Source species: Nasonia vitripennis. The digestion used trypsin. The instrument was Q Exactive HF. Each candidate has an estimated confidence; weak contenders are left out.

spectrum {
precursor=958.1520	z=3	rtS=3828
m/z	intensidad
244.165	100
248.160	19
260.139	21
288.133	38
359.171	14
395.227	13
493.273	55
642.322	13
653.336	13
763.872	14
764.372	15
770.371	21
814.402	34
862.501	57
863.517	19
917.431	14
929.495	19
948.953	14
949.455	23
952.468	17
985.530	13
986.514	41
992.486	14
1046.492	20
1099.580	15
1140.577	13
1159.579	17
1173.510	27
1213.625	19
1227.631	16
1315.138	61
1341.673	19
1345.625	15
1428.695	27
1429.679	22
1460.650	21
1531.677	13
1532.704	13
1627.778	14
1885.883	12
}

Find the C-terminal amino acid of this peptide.
It is lysine (K).

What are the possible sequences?
REEQVQFELGEDAKNLGPSSLVSDPK (prob. 0.99)

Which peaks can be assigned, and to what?
244.165 [y2] | 642.322 [b5] | 770.371 [b6] | 917.431 [b7] | 929.495 [y9] | 952.468 [prec-NH3+++] | 986.514 [y10] | 1046.492 [b8] | 1099.580 [y11] | 1159.579 [b9] | 1213.625 [y12] | 1315.138 [b24++] | 1345.625 [b11] | 1460.650 [b12] | 1531.677 [b13]
Probable second peptide in the scan: TWAQSNSYDPEKLFTK (2+), giving 248.160 [y2] | 288.133 [b2] | 359.171 [b3] | 395.227 [y3] | 862.501 [y7] | 1428.695 [y12] | 1627.778 [y14]